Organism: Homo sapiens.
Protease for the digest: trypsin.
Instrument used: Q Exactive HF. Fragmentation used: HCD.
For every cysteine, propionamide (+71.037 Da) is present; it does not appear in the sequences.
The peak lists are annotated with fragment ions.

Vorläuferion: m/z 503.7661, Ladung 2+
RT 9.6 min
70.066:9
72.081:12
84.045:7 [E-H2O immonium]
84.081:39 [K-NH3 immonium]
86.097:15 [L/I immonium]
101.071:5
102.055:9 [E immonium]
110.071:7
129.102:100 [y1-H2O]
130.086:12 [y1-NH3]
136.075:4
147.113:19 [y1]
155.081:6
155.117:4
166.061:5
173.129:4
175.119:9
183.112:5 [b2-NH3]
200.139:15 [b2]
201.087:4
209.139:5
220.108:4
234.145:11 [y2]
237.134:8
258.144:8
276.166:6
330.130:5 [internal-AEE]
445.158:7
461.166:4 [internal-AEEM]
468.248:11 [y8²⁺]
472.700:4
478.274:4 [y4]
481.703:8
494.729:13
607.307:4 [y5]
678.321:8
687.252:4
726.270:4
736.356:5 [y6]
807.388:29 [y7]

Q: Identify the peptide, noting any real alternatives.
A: {"AKAEEMLSK": "secure, 99%"}

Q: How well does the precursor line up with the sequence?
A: The expected m/z is 503.7655, making the error +1.2 ppm.

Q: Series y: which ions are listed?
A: y1, y2, y4, y5, y6, y7 and y8.

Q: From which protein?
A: Growth factor receptor-bound protein 2 (GRB2, P62993), residues 68 to 76.